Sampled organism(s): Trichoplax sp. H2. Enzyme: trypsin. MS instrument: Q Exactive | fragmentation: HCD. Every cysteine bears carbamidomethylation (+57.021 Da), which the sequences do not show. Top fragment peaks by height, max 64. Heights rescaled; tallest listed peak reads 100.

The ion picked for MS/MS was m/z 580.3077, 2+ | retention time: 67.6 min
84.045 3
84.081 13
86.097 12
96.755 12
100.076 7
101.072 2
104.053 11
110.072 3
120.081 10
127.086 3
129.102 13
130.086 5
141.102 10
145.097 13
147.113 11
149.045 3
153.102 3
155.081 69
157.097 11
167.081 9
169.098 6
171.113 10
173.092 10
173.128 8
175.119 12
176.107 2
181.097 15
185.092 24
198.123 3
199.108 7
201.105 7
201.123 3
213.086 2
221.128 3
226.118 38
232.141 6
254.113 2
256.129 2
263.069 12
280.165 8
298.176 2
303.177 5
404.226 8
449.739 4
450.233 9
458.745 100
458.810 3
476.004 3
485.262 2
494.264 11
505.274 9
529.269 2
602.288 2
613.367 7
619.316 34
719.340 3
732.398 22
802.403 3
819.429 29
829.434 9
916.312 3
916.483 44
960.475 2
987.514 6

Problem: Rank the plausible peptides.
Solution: {"ATAPSLNTTAGR": 0.99}

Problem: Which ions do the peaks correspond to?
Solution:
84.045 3 ?
84.081 13 ?
86.097 12 immonium L/I
96.755 12 ?
100.076 7 ?
101.072 2 ?
104.053 11 ?
110.072 3 ?
120.081 10 ?
127.086 3 ?
129.102 13 ?
130.086 5 ?
141.102 10 internal AP-CO
145.097 13 a2
147.113 11 ?
149.045 3 ?
153.102 3 ?
155.081 69 b2-H2O
157.097 11 internal PS-CO
167.081 9 internal PS-H2O
169.098 6 internal AP
171.113 10 ?
173.092 10 b2
173.128 8 internal SL-CO
175.119 12 y1
176.107 2 ?
181.097 15 ?
185.092 24 internal PS
198.123 3 ?
199.108 7 ?
201.105 7 ?
201.123 3 internal SL
213.086 2 ?
221.128 3 ?
226.118 38 b3-H2O
232.141 6 y2
254.113 2 ?
256.129 2 internal APS
263.069 12 ?
280.165 8 internal PSL-H2O
298.176 2 internal PSL
303.177 5 y3
404.226 8 y4
449.739 4 y9-H2O(2+)
450.233 9 y9-NH3(2+)
458.745 100 y9(2+)
458.810 3 ?
476.004 3 ?
485.262 2 y10-H2O(2+)
494.264 11 y10(2+)
505.274 9 y5
529.269 2 ?
602.288 2 y6-NH3
613.367 7 ?
619.316 34 y6
719.340 3 ?
732.398 22 y7
802.403 3 y8-NH3
819.429 29 y8
829.434 9 ?
916.312 3 ?
916.483 44 y9
960.475 2 ?
987.514 6 y10

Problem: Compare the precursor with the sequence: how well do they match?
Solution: The calculated m/z is 580.3069, so the error is +1.3 ppm.

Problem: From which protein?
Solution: Presequence translocated-associated motor subunit PAM17, mitochondrial (TRIADDRAFT_56126, B3RX92, Trichoplax adhaerens), residues 9 to 20.